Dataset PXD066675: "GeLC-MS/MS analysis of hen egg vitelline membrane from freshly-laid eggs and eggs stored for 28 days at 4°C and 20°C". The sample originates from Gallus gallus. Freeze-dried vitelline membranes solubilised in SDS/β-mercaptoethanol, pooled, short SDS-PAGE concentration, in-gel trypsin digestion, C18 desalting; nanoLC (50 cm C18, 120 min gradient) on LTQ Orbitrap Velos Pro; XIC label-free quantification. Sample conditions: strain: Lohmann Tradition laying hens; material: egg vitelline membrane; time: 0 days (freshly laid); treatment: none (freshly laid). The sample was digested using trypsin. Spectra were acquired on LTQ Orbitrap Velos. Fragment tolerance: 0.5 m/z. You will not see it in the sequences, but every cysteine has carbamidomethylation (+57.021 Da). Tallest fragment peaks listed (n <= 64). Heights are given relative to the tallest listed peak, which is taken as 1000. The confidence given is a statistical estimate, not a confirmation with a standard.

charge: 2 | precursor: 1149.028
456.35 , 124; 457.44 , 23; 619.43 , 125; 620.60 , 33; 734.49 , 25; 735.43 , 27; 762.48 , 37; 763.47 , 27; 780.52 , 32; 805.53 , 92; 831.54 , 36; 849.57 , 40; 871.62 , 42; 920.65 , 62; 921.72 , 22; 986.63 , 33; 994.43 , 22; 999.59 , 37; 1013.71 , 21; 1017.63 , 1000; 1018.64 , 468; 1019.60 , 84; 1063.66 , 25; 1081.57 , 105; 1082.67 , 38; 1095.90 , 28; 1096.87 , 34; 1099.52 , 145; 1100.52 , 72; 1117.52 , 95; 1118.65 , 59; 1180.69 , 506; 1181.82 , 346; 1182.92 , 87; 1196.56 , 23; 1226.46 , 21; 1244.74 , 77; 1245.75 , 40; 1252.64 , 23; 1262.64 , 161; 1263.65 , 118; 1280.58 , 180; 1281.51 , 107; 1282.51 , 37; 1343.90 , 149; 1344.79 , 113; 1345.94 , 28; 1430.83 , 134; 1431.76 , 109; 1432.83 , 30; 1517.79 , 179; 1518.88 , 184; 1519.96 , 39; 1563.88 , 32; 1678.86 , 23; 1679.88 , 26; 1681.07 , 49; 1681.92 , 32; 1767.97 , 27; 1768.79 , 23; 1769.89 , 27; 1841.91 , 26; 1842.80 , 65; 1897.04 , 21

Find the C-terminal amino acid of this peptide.
Lysine (K)

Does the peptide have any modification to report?
Nope.

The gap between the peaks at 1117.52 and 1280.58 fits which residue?
It works out to 163.06, which fits tyrosine (Y) (residue mass 163.06).

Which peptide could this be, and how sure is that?
IATDESYSSYYPDADYPLVK - high, 99%

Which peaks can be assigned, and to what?
1017.63 = y9; 1180.69 = y10; 1018.64 = y9 iso1; 1181.82 = y10 iso1; 1518.88 = y13 iso1; 1280.58 = b11; 1517.79 = y13; 1262.64 = b11-H2O; 1343.90 = y11; 1099.52 = b10-H2O; 1430.83 = y12; 619.43 = y5; 456.35 = y4; 1263.65 = b11-H2O iso1; 1344.79 = y11 iso1; 1431.76 = y12 iso1; 1281.51 = b11 iso1; 1117.52 = b10; 805.53 = y7; 920.65 = y8; 1118.65 = b10 iso1; 849.57 = b8-H2O; 762.48 = b7-H2O; 999.59 = y9-H2O; 620.60 = y5 iso1; 780.52 = b7; 1767.97 = y15; 1841.91 = b16; 1679.88 = b15 iso1; 734.49 = y6; 1678.86 = b15; 1768.79 = y15 iso1; 457.44 = y4 iso1; 1252.64 = a11; 921.72 = y8 iso1; 1897.04 = y16